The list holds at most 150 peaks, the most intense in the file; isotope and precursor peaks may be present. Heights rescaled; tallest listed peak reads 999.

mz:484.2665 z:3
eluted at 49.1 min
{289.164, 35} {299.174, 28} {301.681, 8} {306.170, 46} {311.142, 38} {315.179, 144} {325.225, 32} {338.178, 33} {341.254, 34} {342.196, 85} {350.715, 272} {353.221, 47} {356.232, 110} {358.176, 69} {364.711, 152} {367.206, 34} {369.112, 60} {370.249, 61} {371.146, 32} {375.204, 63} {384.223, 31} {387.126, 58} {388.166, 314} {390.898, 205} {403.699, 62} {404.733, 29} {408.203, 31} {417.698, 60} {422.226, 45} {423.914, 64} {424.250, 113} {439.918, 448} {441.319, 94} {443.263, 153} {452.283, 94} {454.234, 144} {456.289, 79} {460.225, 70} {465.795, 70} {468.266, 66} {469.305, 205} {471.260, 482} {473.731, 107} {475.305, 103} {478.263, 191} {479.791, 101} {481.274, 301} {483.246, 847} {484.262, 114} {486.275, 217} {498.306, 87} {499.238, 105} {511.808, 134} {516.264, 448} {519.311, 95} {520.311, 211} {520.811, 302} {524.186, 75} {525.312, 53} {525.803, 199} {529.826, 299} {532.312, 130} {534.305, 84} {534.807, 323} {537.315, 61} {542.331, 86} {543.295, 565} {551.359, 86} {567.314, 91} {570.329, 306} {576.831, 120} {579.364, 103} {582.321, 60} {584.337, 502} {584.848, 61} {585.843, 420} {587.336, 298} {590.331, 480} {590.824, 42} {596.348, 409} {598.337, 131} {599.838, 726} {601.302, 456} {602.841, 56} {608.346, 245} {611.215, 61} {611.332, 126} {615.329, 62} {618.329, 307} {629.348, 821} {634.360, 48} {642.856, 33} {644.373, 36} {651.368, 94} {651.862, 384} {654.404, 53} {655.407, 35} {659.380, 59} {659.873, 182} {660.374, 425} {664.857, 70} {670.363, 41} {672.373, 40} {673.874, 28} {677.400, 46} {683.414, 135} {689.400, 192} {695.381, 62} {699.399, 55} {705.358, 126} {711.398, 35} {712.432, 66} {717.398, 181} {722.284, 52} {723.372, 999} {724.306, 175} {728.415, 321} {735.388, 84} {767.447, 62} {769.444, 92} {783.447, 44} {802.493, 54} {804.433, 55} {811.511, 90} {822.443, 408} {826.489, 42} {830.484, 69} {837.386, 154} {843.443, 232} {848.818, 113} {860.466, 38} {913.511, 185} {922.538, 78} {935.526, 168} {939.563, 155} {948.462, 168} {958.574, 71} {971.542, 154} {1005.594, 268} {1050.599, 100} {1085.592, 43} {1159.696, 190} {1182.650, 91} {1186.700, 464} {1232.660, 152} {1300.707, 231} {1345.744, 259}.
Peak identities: {"608.35": "y5", "723.37": "y6 +D", "822.44": "y7 +V", "935.53": "y8 +L", "468.27": "y8++", "532.31": "y9++ +K", "596.35": "y10++ +Q", "660.37": "y11++ +Q", "388.17": "b3 +MQQ", "516.26": "b4 +K", "629.35": "b5 +L", "315.18": "b5++", "728.42": "b6 +V", "364.71": "b6++", "843.44": "b7 +D", "422.23": "b7++", "971.54": "b8 +K", "486.28": "b8++", "1085.59": "b9 +N", "543.30": "b9++", "599.84": "b10++ +I", "1345.74": "b11 +F", "590.33": "y5-H2O", "705.36": "y6-H2O", "804.43": "y7-H2O", "587.34": "y10-H2O++", "651.37": "y11-H2O++", "651.86": "y11-NH3++", "371.15": "b3-NH3", "499.24": "b4-NH3", "611.33": "b5-H2O", "306.17": "b5-H2O++", "711.40": "b6-NH3", "590.82": "b10-H2O++", "664.86": "b11-NH3++", "478.26": "precursor-H2O+++", "484.26": "precursor+++", "341.25": "KLV internal", "356.23": "KNI internal", "358.18": "DKN internal", "370.25": "QKL internal", "375.20": "NIF internal", "471.26": "DKNI internal", "498.31": "QQKL internal"}
Rank 1: MQQKLVDKNIFS, probability 0.99
Molecular formula: C64H107N17O19S; Theoretical neutral mass: 1449.7650 Da; Error: +8.7 ppm; Explained intensity: 44%; Backbone bonds with an ion: 11 of 11; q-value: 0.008; Species: Camelus dromedarius; Stretches of unproven order: none

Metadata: Species of origin: Camelus dromedarius. Seasonal peptidomics of the dromedary camel supraoptic nucleus, part of a study linking hypothalamo-neurohypophyseal system adaptation to summer dehydration. Tissue extracts from summer (n=3) and winter (n=4) animals were pooled by season, fractionated by HPLC, and peptide-containing fractions were characterized by LC-MS/MS for qualitative comparison. The sample: run type: fraction series; material: supraoptic nucleus; setting: winter; extract: aqueous 2,5-dihydroxybenzoic acid extract, C18 HPLC fraction. No digest: the peptides were measured without adding a protease. MS/MS acquired on impact HD.